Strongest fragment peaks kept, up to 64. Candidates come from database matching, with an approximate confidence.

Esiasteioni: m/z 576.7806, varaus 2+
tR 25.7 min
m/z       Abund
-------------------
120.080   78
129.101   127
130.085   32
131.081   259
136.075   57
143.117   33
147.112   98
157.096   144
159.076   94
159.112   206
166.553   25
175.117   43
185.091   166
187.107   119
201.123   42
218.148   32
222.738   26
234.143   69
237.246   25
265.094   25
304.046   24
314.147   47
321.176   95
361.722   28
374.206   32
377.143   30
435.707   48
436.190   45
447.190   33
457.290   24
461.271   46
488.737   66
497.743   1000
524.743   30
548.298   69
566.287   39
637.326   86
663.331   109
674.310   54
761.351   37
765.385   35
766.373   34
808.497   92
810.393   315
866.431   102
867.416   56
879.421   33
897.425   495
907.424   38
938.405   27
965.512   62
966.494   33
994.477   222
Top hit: SAPSFDNISSK
Conf.: 0.99
Modifications: none
Formula: C49H77N13O19
Precursor error: +0.7 ppm
Share of listed intensity explained: 70%
Bond coverage: 8 of 10
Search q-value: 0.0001
Protein match: CED-5 (ced-5, G5EEN3)
Residues: 1695-1705
Protein's organism: Caenorhabditis elegans
Neutral mass: 1151.547 Da
Fragment annotation:
497.743 → y9 2+
897.425 → y8
810.393 → y7
131.081 → a2
994.477 → y9
185.091 → internal PS
157.096 → internal PS-CO
129.101 → y1-H2O
663.331 → y6
147.112 → y1
321.176 → y3
159.076 → b2
120.080 → imm F
234.143 → y2
548.298 → y5
488.737 → y9-H2O 2+
674.310 → internal PSFDNI
201.123 → internal IS
879.421 → y8-H2O
130.085 → y1-NH3
524.743 → y10-NH3 2+
377.143 → internal FDN

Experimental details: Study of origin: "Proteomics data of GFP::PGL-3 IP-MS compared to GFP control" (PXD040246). Source species: Caenorhabditis elegans. Sample conditions: material: embryos; treatment: heat stress (26 °C); extract: GFP-Trap immunoprecipitation. The sample was digested using trypsin. Instrument: Orbitrap Exploris 480; fragmentation: HCD.